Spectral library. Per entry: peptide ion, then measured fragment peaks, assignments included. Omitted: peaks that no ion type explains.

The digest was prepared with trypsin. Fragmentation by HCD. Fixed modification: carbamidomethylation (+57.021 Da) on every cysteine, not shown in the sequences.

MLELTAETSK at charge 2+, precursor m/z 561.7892
147.112 = 2% (y_1)
173.092 = 4% (internal TA)
197.128 = 4% (internal LT-H2O)
201.086 = 1% (internal AE)
215.139 = 8% (internal LT)
216.134 = 2% (y_2-H2O)
217.137 = 100% (a_2)
234.144 = 7% (y_2)
243.134 = 9% (internal LE)
245.132 = 31% (b_2)
302.135 = 7% (internal TAE)
335.192 = 18% (y_3)
356.216 = 1% (internal LEL)
374.173 = 15% (b_3)
415.215 = 1% (internal ELTA)
446.225 = 5% (y_4-H2O)
464.235 = 9% (y_4)
517.264 = 2% (y_5-H2O)
535.272 = 16% (y_5)
618.313 = 2% (y_6-H2O)
636.318 = 33% (y_6)
749.402 = 31% (y_7)
860.432 = 13% (y_8-H2O)
878.444 = 55% (y_8)
991.528 = 19% (y_9)
Certainty: 99%

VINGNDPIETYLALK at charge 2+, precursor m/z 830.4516
147.113 = 20% (y_1)
172.071 = 14% (internal NG)
183.149 = 12% (internal PI-CO)
185.165 = 80% (a_2)
211.144 = 4% (internal PI)
213.159 = 33% (b_2)
228.135 = 16% (internal IN)
260.197 = 18% (y_2)
286.114 = 10% (internal NGN)
287.099 = 5% (internal GND)
327.203 = 6% (b_3)
331.233 = 22% (y_3)
340.188 = 16% (internal PIE)
401.141 = 35% (internal NGND)
444.321 = 22% (y_4)
461.274 = 9% (internal YLAL)
524.307 = 14% (y_9^2)
607.383 = 15% (y_5)
613.290 = 5% (b_6)
708.429 = 28% (y_6)
717.383 = 9% (internal PIETYL)
837.473 = 31% (y_7)
950.555 = 15% (y_8)
1029.606 = 5% (y_9-H2O)
1047.605 = 100% (y_9)
1162.637 = 31% (y_10)
1276.690 = 8% (y_11)
1333.707 = 23% (y_12)
1430.731 = 10% (y_13-NH3)
1447.735 = 26% (y_13)
1448.748 = 35% (y_13 M+1)
Certainty: 99%

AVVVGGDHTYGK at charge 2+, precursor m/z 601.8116
143.118 = 51% (a_2)
147.112 = 3% (y_1)
171.113 = 82% (b_2)
171.149 = 28% (internal VV-CO)
199.144 = 10% (internal VV)
204.134 = 9% (y_2)
239.114 = 2% (internal HT)
270.181 = 45% (b_3)
367.136 = 6% (internal GGDH)
367.198 = 9% (y_3)
369.248 = 1% (b_4)
411.164 = 1% (internal GDHT)
417.689 = 11% (y_8^2)
467.225 = 21% (y_9^2)
516.758 = 10% (y_10^2)
587.296 = 6% (y_5-H2O)
605.303 = 20% (y_5)
720.330 = 2% (y_6)
759.339 = 2% (y_7-H2O)
777.346 = 11% (y_7)
816.362 = 17% (y_8-H2O)
834.373 = 100% (y_8)
915.428 = 11% (y_9-H2O)
933.440 = 57% (y_9)
1014.495 = 5% (y_10-H2O)
1032.508 = 29% (y_10)
Certainty: 99%